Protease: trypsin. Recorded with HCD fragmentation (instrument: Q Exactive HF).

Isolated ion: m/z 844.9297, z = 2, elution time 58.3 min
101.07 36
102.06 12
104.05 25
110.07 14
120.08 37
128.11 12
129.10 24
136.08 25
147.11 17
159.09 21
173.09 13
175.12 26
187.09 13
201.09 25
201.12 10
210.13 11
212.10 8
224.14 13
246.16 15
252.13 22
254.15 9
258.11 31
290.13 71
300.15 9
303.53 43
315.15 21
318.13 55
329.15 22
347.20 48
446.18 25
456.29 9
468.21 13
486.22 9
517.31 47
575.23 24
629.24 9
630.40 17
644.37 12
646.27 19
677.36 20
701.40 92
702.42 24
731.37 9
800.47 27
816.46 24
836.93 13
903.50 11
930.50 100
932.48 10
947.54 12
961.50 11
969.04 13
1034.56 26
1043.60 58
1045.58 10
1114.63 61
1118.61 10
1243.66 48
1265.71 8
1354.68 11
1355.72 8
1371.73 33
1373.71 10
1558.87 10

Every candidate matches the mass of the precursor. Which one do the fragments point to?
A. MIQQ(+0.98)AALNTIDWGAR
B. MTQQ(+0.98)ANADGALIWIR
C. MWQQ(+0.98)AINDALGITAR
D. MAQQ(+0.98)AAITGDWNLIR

Choice C (MWQQ(+0.98)AINDALGITAR).

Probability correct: 0.99
Ion assignments: 930.50 = y9 | 290.13 = a2 | 1114.63 = y11 | 1043.60 = y10 | 318.13 = b2 | 1243.66 = y12 | 347.20 = y3 | 517.31 = y5 | 101.07 = Imm-Q | 1371.73 = y13 | 258.11 = int QQ(+0.98) | 175.12 = y1 | 446.18 = b3 | 104.05 = Imm-M | 201.09 = int Q(+0.98)A | 575.23 = b4 | 816.46 = y8 | 329.15 = int QQ(+0.98)A | 159.09 = Imm-W | 315.15 = int WQ | 677.36 = y13-H2O(2+) | 646.27 = b5 | 630.40 = y6 | 246.16 = y2 | 173.09 = int TA | 300.15 = int DAL | 629.24 = b5-NH3